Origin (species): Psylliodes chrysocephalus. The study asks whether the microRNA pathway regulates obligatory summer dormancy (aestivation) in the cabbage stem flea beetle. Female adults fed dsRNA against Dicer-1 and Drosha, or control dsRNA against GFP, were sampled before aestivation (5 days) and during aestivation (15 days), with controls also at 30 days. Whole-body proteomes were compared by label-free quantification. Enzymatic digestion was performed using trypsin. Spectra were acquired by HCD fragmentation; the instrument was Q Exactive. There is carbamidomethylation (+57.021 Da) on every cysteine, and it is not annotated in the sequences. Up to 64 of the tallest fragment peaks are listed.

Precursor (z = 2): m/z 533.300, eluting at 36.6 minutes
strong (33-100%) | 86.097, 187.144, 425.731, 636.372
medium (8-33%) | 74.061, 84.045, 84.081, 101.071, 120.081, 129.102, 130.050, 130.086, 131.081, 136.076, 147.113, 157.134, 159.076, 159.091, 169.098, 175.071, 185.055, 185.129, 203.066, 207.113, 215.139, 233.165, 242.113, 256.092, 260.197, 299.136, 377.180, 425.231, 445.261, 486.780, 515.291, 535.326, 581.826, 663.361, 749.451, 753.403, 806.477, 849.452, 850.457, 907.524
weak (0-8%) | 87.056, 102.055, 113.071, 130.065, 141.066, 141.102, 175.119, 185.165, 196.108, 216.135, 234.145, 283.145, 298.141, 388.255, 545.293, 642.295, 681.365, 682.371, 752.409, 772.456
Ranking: {"GTTGITFQLK": "99%"}
Modifications: none
Calculated mass: 1064.5866 Da
Matched intensity: 46%
Protein's organism: Psylliodes chrysocephalus
Precursor neutral mass: 1064.585 Da
Residues the ladder does not order: G1-T2
Ions assigned:
- 74.061: imm(T)
- 84.045: imm(Q-NH3)
- 84.081: imm(K-NH3)
- 86.097: imm(L/I)
- 101.071: imm(Q)
- 120.081: imm(F)
- 129.102: y1-H2O
- 130.086: y1-NH3
- 131.081: a2
- 141.066: b2-H2O
- 147.113: y1
- 159.076: b2
- 242.113: b3-H2O
- 260.197: y2
- 299.136: b4-H2O
- 377.180: int. TFQ
- 388.255: y3
- 445.261: y8-H2O++
- 535.326: y4
- 636.372: y5
- 749.451: y6
- 806.477: y7
- 907.524: y8